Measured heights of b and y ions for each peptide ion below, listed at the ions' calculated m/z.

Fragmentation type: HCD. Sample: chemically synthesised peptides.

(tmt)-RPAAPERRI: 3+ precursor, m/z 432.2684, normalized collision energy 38
193.639 45 b1^2
222.656 36 y3^2
277.684 18 b3^2
288.203 32 y2
313.203 36 b4^2
335.703 9 y5^2
361.729 14 b5^2
371.222 5 y6^2
386.271 27 b1
426.250 100 b6^2
444.304 14 y3
455.267 55 y8^2
504.301 64 b7^2
554.361 5 b3
625.398 9 b4
670.399 9 y5
851.494 14 b6
909.526 14 y8

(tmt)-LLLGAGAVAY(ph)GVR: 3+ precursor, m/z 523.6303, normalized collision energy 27
175.119 4 y1
274.187 3 y2
323.141 16 y5^2
331.209 11 y3
372.676 32 y6^2
408.194 4 y7^2
436.705 3 y8^2
456.338 4 b2
569.422 6 b3
574.238 31 y4
626.444 21 b4
645.276 100 y5
697.481 12 b5
744.344 39 y6
754.502 44 b6
815.381 5 y7
825.540 62 b7
872.403 9 y8
924.608 8 b8

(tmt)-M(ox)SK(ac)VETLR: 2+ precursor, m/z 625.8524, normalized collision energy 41
175.119 100 y1
288.203 13 y2
377.206 3 b1
389.251 35 y3
518.293 5 y4
617.362 9 y5
634.343 7 b3
733.412 4 b4
787.467 20 y6
874.499 16 y7

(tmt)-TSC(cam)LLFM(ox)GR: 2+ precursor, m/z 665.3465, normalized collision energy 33
175.119 25 y1
232.140 17 y2
331.218 26 b1
418.250 10 b2
526.244 7 y4
578.281 26 b3
691.365 60 b4
804.449 100 b5
951.517 51 b6
999.475 15 y8
1098.552 6 b7
1155.574 5 b8

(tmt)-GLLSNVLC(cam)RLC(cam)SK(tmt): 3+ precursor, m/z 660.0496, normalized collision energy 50
287.192 76 b1
376.276 24 y1
400.276 77 b2
463.308 25 y2
513.360 49 b3
600.392 49 b4
623.338 29 y3
714.435 100 b5
736.422 14 y4
813.503 23 b6
926.587 7 b7
1086.618 3 b8
1465.782 3 y10

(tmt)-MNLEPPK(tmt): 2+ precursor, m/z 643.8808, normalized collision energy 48
361.211 49 b1
376.276 100 y1
473.328 77 y2
475.254 96 b2
570.381 49 y3
588.338 29 b3
699.424 2 y4
717.380 21 b4
814.433 3 b5
926.551 1 y6